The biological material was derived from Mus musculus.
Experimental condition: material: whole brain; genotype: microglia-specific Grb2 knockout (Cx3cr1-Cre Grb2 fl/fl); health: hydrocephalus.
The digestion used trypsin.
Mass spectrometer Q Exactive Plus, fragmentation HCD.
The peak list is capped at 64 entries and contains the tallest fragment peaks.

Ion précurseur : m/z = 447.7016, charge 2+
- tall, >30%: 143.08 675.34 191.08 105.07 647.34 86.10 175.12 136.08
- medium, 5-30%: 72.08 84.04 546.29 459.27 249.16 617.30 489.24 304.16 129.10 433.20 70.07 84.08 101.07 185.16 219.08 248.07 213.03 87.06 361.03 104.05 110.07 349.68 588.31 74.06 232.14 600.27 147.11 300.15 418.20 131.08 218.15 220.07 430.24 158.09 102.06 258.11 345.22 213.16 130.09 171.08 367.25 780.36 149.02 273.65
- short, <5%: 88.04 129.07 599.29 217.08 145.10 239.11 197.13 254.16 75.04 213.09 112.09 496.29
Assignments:
  175.12 y1
  304.16 y2
  433.20 y3
  546.29 y4
  273.65 y4^2+
  647.34 y5
  248.07 b2
  158.09 y1-17
  220.07 a2
  74.06 imm(T)
  84.04 imm(E-18)
  86.10 imm(L/I)
  102.06 imm(E)
  112.09 imm(R-17)
What it could be:
1) SC(cam)TLEER - almost certain
Mass error: -2.9 ppm; Matched intensity: 26%; Bond coverage: 5 of 6; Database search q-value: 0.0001; From protein: Phosphomannomutase 1 (Pmm1, O35621); Protein's organism: Mus musculus; Residues the ladder does not order: S1-C2